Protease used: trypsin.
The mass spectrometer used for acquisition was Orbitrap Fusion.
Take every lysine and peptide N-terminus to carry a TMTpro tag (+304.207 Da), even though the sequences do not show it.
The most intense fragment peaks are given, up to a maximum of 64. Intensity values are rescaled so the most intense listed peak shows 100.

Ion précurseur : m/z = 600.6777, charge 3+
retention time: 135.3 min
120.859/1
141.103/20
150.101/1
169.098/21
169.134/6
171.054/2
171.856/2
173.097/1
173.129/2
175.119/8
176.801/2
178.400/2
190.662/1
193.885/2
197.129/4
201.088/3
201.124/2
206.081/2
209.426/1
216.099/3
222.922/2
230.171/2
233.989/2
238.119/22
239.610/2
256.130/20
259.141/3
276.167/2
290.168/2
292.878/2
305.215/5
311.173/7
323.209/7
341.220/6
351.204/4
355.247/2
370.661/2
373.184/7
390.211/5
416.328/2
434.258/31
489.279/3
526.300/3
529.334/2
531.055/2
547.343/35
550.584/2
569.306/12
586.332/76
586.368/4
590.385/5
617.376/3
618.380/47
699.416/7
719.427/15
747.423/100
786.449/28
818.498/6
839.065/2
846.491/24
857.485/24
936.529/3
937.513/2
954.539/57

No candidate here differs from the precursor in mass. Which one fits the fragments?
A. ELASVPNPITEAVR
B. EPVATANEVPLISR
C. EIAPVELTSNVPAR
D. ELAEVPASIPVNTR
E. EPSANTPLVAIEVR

Result: D, ELAEVPASIPVNTR.

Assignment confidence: firm
Peak labels: 141.103 -> internal-PA-CO; 169.098 -> internal-PA; 169.134 -> internal-VP-CO; 173.129 -> internal-SI-CO; 175.119 -> y1+; 197.129 -> internal-VP; 201.088 -> internal-AE; 201.124 -> internal-SI; 216.099 -> internal-NT; 238.119 -> internal-PAS-H2O; 256.130 -> internal-PAS; 259.141 -> y2-NH3+; 276.167 -> y2+; 305.215 -> cleaved tag; 311.173 -> internal-PVN; 373.184 -> y3-NH3+; 390.211 -> y3+; 434.258 -> b1+; 489.279 -> y4+; 529.334 -> b2-H2O+; 547.343 -> b2+; 569.306 -> y5-NH3+; 586.332 -> y5+; 590.385 -> a3+; 618.380 -> b3+; 699.416 -> y6+; 719.427 -> a4+; 747.423 -> b4+; 786.449 -> y7+; 818.498 -> a5+; 846.491 -> b5+; 857.485 -> y8+; 936.529 -> y9-H2O+; 937.513 -> y9-NH3+; 954.539 -> y9+